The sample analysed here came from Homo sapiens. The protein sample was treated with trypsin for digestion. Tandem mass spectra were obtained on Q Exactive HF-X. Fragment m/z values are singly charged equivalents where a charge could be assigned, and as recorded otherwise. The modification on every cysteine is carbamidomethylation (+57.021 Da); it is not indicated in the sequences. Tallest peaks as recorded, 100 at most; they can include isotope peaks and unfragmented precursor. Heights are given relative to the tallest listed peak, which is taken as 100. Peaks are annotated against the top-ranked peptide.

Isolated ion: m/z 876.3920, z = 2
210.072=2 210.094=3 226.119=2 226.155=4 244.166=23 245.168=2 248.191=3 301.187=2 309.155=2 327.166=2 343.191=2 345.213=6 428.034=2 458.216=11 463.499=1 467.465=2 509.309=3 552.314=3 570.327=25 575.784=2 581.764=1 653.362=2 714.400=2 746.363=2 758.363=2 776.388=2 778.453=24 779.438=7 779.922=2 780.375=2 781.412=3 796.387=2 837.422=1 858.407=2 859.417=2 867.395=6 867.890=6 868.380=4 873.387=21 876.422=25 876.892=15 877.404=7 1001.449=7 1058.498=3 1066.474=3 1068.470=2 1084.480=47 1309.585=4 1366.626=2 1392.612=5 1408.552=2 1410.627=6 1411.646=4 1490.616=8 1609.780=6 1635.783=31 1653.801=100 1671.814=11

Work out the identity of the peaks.
y2+ +PK at 244.166; y3+ +T at 345.213; y6+ +PGA at 570.327; b2+ +RW at 343.191; b3+ +D at 458.216; b6+ +QTA at 758.363; b7+ +D at 873.387; b8+ +Q at 1001.449; y2-H2O+ at 226.155; y6-H2O+ at 552.314; y7-H3PO4+ at 653.362; y8-H3PO4+ at 781.412; b9-H3PO4+ at 1084.480; b12-H3PO4+ at 1309.585; b13-H3PO4+ at 1410.627; b13-H2O+ at 1490.616; p-H2O++ at 867.395; internal PGA at 226.119; internal PGAT at 327.166; y2+ isotope at 245.168; p-H2O++ isotope at 867.890

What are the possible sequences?
1) RWDQTADQT[Phospho]PGATPK, 99%